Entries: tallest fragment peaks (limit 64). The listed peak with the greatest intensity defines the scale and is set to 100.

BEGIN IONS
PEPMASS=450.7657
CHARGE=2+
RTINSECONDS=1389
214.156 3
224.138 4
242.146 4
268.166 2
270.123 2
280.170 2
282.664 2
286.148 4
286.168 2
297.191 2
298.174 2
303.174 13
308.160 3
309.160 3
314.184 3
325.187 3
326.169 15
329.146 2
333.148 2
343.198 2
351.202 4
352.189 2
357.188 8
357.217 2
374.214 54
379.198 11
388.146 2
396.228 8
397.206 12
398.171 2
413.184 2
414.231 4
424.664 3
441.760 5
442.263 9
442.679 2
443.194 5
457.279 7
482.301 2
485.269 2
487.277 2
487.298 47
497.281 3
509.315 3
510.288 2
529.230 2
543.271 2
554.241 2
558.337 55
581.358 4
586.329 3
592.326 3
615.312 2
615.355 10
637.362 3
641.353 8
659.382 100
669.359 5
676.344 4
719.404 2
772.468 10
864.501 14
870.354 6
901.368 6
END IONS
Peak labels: y7 659.382, y6 558.337, y4 374.214, y5 487.298, b3-NH3 326.169, y3 303.174, b4-NH3 397.206, y8 772.468, b4-H2O 396.228, y4-NH3 357.188, parent-H2O(2+) 441.760, y3-NH3 286.148, b2-H2O 224.138, b2 242.146, b4 414.231, b7-H2O 637.362, b3-H2O 325.187, b5-H2O 509.315, a2 214.156, b3 343.198, b5-NH3 510.288
Suggested sequence: QLTAIAGAR
Match probability: 99%
Alternative assignments: n/a
PTMs: none | Formula: C38H69N13O12 | Calculated monoisotopic mass: 899.5189 Da | Matched intensity: 69% | Backbone bonds with an ion: 6 of 8 | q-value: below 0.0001 | Protein: UrcA family protein (CCNA_02728, A0A0H3CAK2) | Location: 45-53 | Species: Caulobacter vibrioides | Measured neutral mass: 899.517 Da

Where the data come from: This sample is of Caulobacter vibrioides NA1000 origin. Recorded for this sample: strain: NA1000; material: whole cells. Digest: trypsin. Measurements were performed with timsTOF Pro as the instrument.